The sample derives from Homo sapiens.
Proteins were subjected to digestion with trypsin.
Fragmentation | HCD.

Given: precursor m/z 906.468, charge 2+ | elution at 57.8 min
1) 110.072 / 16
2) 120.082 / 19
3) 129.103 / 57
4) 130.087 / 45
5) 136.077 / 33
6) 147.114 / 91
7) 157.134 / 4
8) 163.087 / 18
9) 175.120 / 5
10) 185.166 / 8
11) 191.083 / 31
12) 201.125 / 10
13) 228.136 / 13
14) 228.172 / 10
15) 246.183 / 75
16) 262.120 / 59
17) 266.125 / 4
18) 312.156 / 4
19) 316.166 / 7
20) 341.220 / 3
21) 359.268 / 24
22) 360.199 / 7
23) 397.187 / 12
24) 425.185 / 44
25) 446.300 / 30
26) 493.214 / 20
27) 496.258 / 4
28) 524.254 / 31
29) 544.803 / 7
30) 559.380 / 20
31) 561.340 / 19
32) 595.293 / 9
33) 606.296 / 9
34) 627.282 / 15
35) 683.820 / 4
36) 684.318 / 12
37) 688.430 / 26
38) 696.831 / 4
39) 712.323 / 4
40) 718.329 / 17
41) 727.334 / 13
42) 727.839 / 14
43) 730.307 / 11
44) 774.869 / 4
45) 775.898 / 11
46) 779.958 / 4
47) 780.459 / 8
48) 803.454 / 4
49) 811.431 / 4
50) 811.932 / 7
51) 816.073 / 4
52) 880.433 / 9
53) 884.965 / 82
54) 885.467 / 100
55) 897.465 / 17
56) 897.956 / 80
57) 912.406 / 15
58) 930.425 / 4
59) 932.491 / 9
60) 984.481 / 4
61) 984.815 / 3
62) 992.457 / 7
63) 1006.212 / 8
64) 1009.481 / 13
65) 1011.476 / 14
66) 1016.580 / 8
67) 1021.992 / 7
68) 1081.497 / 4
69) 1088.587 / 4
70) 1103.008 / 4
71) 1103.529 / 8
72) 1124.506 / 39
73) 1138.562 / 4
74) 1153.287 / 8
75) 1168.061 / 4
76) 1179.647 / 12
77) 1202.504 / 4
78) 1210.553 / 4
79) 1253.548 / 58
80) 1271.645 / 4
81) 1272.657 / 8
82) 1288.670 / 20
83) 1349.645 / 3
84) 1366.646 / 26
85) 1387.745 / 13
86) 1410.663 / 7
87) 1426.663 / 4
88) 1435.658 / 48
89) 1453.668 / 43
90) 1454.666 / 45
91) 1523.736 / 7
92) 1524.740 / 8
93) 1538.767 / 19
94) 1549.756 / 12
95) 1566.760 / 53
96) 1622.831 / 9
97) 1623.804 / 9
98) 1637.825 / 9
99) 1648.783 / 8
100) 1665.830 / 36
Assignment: (carb)-FAYVAEREDELSLVK (very strong, 99%)
Mods: carbamylation on the N-terminus
Molecular formula: C81H126N20O27
Monoisotopic mass: 1810.9101 Da
Explained intensity: 71%
Species: Homo sapiens
What each peak is: 120.082 [Imm-F], 129.103 [y1-H2O], 130.087 [y1-NH3], 136.077 [Imm-Y], 147.114 [y1], 163.087 [a1], 191.083 [b1], 201.125 [int. LS], 228.172 [y2-H2O], 246.183 [y2], 262.120 [b2], 359.268 [y3], 397.187 [a3], 425.185 [b3], 446.300 [y4], 496.258 [a4], 524.254 [b4], 544.803 [y9^2], 559.380 [y5], 595.293 [b5], 627.282 [b10^2], 683.820 [b11^2], 688.430 [y6], 718.329 [b12-H2O^2], 727.334 [b12^2], 727.839 [b12^2 isotope], 774.869 [b13-H2O^2], 803.454 [y7], 811.431 [y14^2], 811.932 [y14^2 isotope], 880.433 [b7], 897.465 [precursor-H2O^2], 897.956 [precursor-NH3^2], 932.491 [y8], 992.457 [b8-NH3], 1009.481 [b8], 1088.587 [y9], 1124.506 [b9], 1253.548 [b10], 1271.645 [y11-NH3], 1288.670 [y11], 1366.646 [b11], 1387.745 [y12], 1435.658 [b12-H2O], 1453.668 [b12], 1454.666 [b12 isotope], 1538.767 [a13], 1566.760 [b13], 1637.825 [a14], 1648.783 [b14-NH3], 1665.830 [b14]